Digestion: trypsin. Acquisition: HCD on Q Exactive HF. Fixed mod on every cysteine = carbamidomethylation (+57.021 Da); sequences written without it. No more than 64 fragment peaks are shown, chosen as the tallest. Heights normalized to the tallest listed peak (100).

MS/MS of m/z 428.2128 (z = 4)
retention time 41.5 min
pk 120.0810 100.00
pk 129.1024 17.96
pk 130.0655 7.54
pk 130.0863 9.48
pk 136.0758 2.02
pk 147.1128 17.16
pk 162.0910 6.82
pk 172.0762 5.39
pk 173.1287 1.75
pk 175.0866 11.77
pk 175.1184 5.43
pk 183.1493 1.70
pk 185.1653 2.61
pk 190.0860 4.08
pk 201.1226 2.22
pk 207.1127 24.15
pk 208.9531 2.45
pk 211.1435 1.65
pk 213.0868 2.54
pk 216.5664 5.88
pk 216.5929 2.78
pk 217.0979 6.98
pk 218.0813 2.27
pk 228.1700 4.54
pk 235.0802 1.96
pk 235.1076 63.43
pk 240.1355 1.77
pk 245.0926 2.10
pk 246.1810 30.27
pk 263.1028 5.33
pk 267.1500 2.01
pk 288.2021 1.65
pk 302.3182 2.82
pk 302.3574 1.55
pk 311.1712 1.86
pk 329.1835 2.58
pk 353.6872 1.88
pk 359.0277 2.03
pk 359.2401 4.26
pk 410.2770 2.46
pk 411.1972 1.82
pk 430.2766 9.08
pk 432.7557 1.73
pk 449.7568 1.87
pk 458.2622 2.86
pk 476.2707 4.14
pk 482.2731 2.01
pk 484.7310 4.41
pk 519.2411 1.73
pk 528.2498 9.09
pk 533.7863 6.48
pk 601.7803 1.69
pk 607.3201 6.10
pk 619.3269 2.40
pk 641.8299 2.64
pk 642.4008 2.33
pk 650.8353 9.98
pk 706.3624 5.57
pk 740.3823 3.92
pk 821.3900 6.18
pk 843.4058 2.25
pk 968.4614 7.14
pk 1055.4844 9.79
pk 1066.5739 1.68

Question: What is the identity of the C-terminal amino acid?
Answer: That is lysine (K).

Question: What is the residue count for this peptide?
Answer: 14 amino acid residues.

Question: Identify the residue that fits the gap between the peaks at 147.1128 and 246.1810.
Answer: Between the peaks lies a gap of 99.0682, matching valine (V), for which the residue mass is 99.0684.

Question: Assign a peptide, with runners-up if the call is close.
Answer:
1. DFFSFDSHRLPDVK - almost certain

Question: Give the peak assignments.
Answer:
y1	147.1128
y2	246.1810
y4	458.2622
y7(2+)	432.7557
y8(2+)	476.2707
y9	1066.5739
y9(2+)	533.7863
y10(2+)	607.3201
y11(2+)	650.8353
b2	263.1028
y1-H2O	129.1024
y1-NH3	130.0863
y2-H2O	228.1700
y11-H2O(2+)	641.8299
b2-H2O	245.0926
a2	235.1076
internal-LP-CO	183.1493
internal-LP	211.1435
internal-PD	213.0868
internal-RLPD	482.2731
immonium F	120.0810

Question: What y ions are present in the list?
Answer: y1, y2, y4, y7, y8, y9, y10 and y11.